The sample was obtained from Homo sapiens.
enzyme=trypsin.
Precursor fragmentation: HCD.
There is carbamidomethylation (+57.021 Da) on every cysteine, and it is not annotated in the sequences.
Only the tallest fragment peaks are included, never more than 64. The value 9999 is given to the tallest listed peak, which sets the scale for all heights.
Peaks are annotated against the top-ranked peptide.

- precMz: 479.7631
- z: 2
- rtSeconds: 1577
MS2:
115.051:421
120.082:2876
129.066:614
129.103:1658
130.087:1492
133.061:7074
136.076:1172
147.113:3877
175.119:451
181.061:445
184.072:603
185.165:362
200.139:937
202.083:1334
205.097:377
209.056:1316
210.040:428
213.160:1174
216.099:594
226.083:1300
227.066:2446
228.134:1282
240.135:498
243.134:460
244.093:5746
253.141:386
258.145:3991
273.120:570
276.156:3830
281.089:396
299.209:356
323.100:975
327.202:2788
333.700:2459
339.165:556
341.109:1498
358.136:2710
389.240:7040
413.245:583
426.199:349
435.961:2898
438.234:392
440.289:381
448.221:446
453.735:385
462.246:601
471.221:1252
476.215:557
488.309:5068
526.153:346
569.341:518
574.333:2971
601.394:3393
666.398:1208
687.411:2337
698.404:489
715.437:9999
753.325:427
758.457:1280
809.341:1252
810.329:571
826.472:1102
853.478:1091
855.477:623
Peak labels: 147.11 y1 +K; 276.16 y2 +E; 389.24 y3 +I; 488.31 y4 +V; 601.39 y5 +L; 715.44 y6 +N; 244.09 b2 +DQ; 358.14 b3 +N; 471.22 b4 +L; 129.10 y1-H2O; 130.09 y1-NH3; 258.15 y2-H2O; 698.40 y6-NH3; 826.47 y7-NH3; 413.25 y7-H2O 2+; 226.08 b2-H2O; 227.07 b2-NH3; 341.11 b3-NH3; 216.10 a2; 185.17 int(LV-CO); 200.14 int(NL-CO); 213.16 int(LV); 228.13 int(NL); 243.13 int(IE); 327.20 int(NLV); 440.29 int(NLVI)
Leading candidate: DQNLVIEK
Reliability: confident
Modified residues: none | Formula: C41H71N11O15 | Calculated monoisotopic mass: 957.5131 Da | Precursor mass error: -1.5 ppm | Share of listed intensity explained: 61% | Protein: Little elongation complex subunit 1 (ICE1, Q9Y2F5) | Taxon: Homo sapiens | Precursor neutral mass: 957.512 Da | Residues whose order the peaks leave open: D1-Q2